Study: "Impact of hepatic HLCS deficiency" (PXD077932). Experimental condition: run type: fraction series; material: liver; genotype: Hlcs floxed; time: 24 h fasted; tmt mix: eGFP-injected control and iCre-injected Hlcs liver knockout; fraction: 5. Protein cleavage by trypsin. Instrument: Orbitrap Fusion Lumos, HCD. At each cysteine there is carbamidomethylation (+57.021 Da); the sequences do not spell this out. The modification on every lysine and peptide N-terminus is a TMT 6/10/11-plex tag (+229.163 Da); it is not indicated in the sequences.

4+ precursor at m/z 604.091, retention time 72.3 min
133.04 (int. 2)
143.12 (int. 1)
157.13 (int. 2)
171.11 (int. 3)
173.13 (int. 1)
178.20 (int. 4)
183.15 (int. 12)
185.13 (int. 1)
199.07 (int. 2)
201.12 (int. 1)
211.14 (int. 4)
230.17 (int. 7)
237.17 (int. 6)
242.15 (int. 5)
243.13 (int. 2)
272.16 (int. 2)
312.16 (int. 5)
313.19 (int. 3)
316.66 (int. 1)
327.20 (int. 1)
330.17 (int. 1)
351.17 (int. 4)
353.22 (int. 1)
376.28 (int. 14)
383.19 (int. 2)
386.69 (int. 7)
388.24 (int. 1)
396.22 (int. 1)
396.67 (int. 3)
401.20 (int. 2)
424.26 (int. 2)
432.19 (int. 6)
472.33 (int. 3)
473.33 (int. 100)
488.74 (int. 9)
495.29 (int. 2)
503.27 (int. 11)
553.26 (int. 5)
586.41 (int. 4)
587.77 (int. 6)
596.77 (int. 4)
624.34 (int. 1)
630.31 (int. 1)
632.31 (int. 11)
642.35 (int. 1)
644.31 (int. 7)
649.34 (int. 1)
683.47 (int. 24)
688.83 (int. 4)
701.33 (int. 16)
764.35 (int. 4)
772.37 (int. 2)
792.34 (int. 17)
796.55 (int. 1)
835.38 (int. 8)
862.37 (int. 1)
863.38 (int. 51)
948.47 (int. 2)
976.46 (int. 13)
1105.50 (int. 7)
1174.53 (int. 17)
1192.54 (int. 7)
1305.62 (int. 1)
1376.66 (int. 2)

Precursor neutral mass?
Applying (m/z − 1.00728) × 4 yields 2412.335 Da.

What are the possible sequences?
GTDECAIESIAVAAIPIPK
Match confidence: very strong

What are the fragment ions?
473.33 [y2], 863.38 [b6], 683.47 [y4], 1174.53 [b9-H2O], 792.34 [b5], 376.28 [y1], 976.46 [b7], 183.15 [IP-CO internal], 632.31 [b4], 503.27 [b3], 835.38 [a6], 1192.54 [b9], 1105.50 [b8], 230.17 [cleaved tag], 237.17 [y2^2], 242.15 [AVA internal], 312.16 [IES-H2O internal], 764.35 [a5], 211.14 [IP internal], 586.41 [y3], 313.19 [AVAA internal], 171.11 [AV internal], 133.04 [immonium C(cam)], 1376.66 [b11], 948.47 [a7], 243.13 [IE internal], 157.13 [AI-CO internal], 401.20 [AIES internal], 272.16 [SIA internal], 796.55 [y5], 353.22 [AAIP internal], 143.12 [AV-CO internal], 330.17 [IES internal], 173.13 [SI-CO internal], 388.24 [b2], 201.12 [SI internal], 1305.62 [b10], 185.13 [AI internal]